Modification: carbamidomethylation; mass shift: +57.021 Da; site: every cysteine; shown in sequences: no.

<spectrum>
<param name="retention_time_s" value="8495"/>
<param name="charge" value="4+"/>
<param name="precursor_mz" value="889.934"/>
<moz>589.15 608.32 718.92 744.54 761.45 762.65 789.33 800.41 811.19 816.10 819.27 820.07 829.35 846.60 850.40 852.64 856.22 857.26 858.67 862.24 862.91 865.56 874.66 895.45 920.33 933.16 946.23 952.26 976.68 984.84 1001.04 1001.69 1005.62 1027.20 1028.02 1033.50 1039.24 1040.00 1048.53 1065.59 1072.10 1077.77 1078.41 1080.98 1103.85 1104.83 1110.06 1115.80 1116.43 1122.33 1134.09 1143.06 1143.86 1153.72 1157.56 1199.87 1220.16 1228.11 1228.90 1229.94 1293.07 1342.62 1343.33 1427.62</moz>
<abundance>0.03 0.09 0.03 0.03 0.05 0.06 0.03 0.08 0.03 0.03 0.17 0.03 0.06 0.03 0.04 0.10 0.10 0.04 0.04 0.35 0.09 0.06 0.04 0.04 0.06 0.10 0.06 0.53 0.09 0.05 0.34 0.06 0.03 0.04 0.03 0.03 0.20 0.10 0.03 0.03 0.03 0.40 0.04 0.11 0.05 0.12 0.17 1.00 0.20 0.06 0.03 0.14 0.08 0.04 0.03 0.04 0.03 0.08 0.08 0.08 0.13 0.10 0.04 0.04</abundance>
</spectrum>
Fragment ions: 608.32 is y5, 976.68 is y17++, 1027.20 is y18++, 1143.06 is y20++, 1199.87 is y21++, 800.41 is y21+++, 1228.11 is y22++, 819.27 is y22+++, 1293.07 is y23++, 862.24 is y23+++, 1342.62 is y24++, 933.16 is y25+++, 1001.04 is y27+++, 1039.24 is y28+++, 761.45 is b7, 1048.53 is y9-H2O, 952.26 is y8 or y26+++, 1077.77 is y19++ or y29+++, 1115.80 is y30+++ or b21-H2O++
Possible sequences:
#1 VLNDDFGLVEGLMTTIHAYTGDQNTQDAPHRK [high]
Formula: C153H238N44O52S; Monoisotopic mass: 3555.7052 Da; Backbone bonds with an ion: 11 of 31; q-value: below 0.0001; Precursor neutral mass: 3555.707 Da; Order not fixed by the main ion series: V1-D4, F6-G7, M13-T14, I16-D27, A28-K32

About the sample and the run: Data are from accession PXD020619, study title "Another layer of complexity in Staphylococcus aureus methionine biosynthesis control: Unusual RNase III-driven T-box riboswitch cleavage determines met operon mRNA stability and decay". Sample source (organism): Staphylococcus aureus subsp. aureus str. Newman. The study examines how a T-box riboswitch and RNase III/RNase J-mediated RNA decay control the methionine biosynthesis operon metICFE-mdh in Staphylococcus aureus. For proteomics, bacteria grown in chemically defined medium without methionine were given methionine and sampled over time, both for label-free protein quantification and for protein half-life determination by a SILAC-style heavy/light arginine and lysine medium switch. Peptides were generated by digestion with trypsin. Method used for fragmentation: CID. The fragment scans are low resolution (about ±0.5 m/z).